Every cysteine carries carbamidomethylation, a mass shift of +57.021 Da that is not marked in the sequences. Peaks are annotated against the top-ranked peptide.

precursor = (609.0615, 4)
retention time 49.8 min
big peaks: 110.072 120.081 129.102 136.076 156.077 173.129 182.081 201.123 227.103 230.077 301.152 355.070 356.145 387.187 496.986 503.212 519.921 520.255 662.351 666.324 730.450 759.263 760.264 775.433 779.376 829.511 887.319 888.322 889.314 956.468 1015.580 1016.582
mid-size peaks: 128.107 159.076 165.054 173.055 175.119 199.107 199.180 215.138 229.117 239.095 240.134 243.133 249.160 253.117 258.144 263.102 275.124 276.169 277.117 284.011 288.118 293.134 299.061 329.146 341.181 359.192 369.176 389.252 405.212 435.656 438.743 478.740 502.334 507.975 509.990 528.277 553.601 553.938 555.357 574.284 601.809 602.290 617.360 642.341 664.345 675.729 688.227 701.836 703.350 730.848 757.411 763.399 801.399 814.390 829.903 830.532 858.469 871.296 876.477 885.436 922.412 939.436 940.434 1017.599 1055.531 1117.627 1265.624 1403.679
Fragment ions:
156.08	y(1)
293.13	y(2)
642.34	y(5)
814.39	y(7)
885.44	y(8)
956.47	y(9)
478.74	y(9)^2
1055.53	y(10)
528.28	y(10)^2
601.81	y(11)^2
666.32	y(12)^2
730.85	y(13)^2
779.38	y(14)^2
519.92	y(14)^3
829.90	y(15)^2
553.60	y(15)^3
276.17	b(2)
405.21	b(3)
662.35	b(6)
775.43	b(7)
876.48	b(8)
438.74	b(8)^2
275.12	y(2)-H2O
757.41	b(7)-H2O
858.47	b(8)-H2O
801.40	b(15)-H2O^2
240.13	internal TGV-H2O
258.14	internal TGV
288.12	internal ETG
341.18	internal KET-H2O
356.15	internal PEE
359.19	internal KET
387.19	internal ETGV
503.21	internal PEEF
110.07	immonium H
120.08	immonium F
520.26	y(14)^3 13C
553.94	y(15)^3 13C
Candidate: FKETGVITPEEFVAAGDHLVHH
Assignment confidence: 99%
Calculated monoisotopic mass: 2432.2125 Da

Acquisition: The sample under study is from Homo sapiens. Fragmentation technique: HCD.